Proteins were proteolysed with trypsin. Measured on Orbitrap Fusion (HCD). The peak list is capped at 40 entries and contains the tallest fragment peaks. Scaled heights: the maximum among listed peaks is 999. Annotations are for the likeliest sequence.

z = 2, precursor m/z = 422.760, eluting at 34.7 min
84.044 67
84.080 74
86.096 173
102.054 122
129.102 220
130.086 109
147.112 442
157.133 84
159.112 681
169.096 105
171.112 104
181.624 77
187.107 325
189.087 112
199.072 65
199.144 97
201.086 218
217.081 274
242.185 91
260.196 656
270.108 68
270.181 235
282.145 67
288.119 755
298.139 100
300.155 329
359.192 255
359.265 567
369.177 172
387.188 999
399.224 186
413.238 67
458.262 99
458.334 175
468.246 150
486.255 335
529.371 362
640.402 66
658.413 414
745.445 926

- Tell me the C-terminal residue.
  Residue: lysine (K).

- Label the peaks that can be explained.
  immonium E-H2O at 84.044 | immonium K-NH3 at 84.080 | immonium L/I at 86.096 | immonium E at 102.054 | y1-H2O at 129.102 | y1-NH3 at 130.086 | y1 at 147.112 | a2 at 159.112 | b2-H2O at 169.096 | internal AV at 171.112 | b2 at 187.107 | internal SE-CO at 189.087 | internal SE-H2O at 199.072 | internal VV at 199.144 | internal EA at 201.086 | internal SE at 217.081 | y2-H2O at 242.185 | y2 at 260.196 | internal SEA-H2O at 270.108 | internal AVV at 270.181 | internal EAV-H2O at 282.145 | internal SEA at 288.119 | b3-H2O at 298.139 | internal EAV at 300.155 | a4 at 359.192 | y3 at 359.265 | b4-H2O at 369.177 | b4 at 387.188 | internal EAVV at 399.224 | a5 at 458.262 | y4 at 458.334 | b5-H2O at 468.246 | b5 at 486.255 | y5 at 529.371 | y6-H2O at 640.402 | y6 at 658.413 | y7 at 745.445

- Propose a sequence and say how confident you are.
  VSEAVVLK
How sure: 99%
Other possibilities: none close

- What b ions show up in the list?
  b2, b4 and b5.

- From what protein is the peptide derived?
  Bifunctional aspartokinase/homoserine dehydrogenase 1, chloroplastic (AKHSDH1, Q9SA18), residues 322 to 329 (shared; other genes: 4).

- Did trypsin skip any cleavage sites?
  None.

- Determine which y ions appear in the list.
  y1, y2, y3, y4, y5, y6 and y7.